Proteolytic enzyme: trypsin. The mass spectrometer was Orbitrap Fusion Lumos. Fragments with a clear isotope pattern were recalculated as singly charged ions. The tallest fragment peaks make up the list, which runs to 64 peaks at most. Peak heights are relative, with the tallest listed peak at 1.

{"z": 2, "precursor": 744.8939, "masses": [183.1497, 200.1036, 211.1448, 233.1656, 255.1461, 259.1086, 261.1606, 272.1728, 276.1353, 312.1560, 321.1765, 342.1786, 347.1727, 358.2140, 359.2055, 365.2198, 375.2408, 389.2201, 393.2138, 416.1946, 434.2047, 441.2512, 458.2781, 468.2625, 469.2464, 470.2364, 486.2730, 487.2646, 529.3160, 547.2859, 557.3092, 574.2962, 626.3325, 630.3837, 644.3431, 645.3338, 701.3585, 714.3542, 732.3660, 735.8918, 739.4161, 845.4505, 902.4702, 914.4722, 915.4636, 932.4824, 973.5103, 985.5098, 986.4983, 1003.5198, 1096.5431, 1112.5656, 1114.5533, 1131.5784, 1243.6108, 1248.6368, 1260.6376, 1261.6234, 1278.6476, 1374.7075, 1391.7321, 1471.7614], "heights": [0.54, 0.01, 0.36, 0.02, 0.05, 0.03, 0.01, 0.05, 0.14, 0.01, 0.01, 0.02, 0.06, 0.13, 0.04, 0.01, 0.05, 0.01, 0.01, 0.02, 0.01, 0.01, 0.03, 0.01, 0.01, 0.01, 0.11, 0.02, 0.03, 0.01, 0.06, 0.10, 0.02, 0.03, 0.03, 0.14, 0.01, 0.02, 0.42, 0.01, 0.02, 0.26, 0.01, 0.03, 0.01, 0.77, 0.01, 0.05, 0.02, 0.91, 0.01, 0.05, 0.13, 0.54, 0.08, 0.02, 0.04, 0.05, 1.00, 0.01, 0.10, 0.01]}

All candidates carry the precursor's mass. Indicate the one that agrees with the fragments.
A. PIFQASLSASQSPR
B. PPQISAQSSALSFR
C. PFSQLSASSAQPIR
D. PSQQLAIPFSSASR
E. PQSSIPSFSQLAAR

A

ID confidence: 99%
Annotated peaks: 1278.65: y(12) | 1003.52: y(10) | 932.48: y(9) | 183.15: a(2) | 1131.58: y(11) | 732.37: y(7) | 211.14: b(2) | 845.45: y(8) | 276.14: int. FQ | 645.33: y(6) | 1114.55: y(11)-NH3 | 358.21: b(3) | 486.27: b(4) | 574.30: y(5) | 1391.73: y(13) | 557.31: b(5) | 347.17: int. FQA | 272.17: y(2) | 1261.62: y(12)-NH3 | 985.51: b(10)-NH3 | 255.15: y(2)-NH3 | 359.21: y(3) | 1260.64: y(12)-H2O | 914.47: y(9)-H2O | 529.32: a(5) | 644.34: b(6) | 458.28: a(4) | 487.26: y(4) | 626.33: b(6)-H2O | 739.42: b(7)-H2O | 342.18: y(3)-NH3 | 233.17: int. IF-CO | 986.50: y(10)-NH3 | 714.35: y(7)-H2O | 735.89: p-H2O^2 | 200.10: int. QA | 389.22: int. IFQ | 434.20: int. FQAS | 915.46: y(9)-NH3 | 261.16: int. IF | 1374.71: y(13)-NH3 | 470.24: y(4)-NH3 | 469.25: b(4)-NH3 | 468.26: b(4)-H2O